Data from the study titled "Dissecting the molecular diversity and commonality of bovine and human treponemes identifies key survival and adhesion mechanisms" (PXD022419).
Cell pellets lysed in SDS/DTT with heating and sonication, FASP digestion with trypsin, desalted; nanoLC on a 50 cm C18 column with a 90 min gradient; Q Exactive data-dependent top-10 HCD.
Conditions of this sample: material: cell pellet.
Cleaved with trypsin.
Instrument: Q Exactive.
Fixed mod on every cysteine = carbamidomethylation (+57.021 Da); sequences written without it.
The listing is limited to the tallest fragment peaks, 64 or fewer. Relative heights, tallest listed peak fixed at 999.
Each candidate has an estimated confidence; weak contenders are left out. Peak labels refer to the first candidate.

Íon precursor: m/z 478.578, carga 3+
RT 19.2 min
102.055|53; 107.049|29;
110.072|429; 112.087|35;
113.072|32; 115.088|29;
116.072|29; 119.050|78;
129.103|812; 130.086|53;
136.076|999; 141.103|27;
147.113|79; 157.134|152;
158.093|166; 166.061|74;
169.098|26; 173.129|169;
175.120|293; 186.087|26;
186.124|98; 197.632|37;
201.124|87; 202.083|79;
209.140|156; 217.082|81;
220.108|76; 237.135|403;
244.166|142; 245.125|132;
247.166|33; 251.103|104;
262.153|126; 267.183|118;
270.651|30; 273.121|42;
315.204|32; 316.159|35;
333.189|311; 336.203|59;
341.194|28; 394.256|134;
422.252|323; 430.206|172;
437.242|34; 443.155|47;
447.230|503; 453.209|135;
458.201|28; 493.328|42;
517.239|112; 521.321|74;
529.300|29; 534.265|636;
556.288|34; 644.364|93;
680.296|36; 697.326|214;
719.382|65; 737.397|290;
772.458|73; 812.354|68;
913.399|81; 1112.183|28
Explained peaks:
175.120  y1 +R
262.153  y2 +S
333.189  y3 +A
447.230  y4 +N
534.265  y5 +S
697.326  y6 +Y
812.354  y7 +D
913.399  y8 +T
186.124  b2 +GK
422.252  b4 +VH
521.321  b5 +V
737.397  b7 +TD
158.093  y1-NH3
245.125  y2-NH3
316.159  y3-NH3
430.206  y4-NH3
517.239  y5-NH3
680.296  y6-NH3
169.098  b2-NH3
267.183  b3-H2O
719.382  b7-H2O
394.256  a4
493.328  a5
173.129  int. VT-CO
186.087  int. NA
201.124  int. VT
202.083  int. SN
209.140  int. VH-CO
217.082  int. TD
237.135  int. VH
251.103  int. YS
273.121  int. SNA
336.203  int. VHV
453.209  int. HVTD
110.072  Imm-H
112.087  Imm-R-NH3
136.076  Imm-Y
ID: GKVHVTDYSNASR
Est. probability: 0.99
Competing matches: none close
Modifications: none | Chemical formula: C60H96N20O21 | Cleavages seen: 10 of 12 | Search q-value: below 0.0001 | Order taken from the database: G1-K2, V3-H4
Probably mixed in: AIKSEIAPK/2 at m/z 478.79, with y1 147.113, y2 244.166, y3 315.204, b5 529.300, y6 644.364, y7 772.458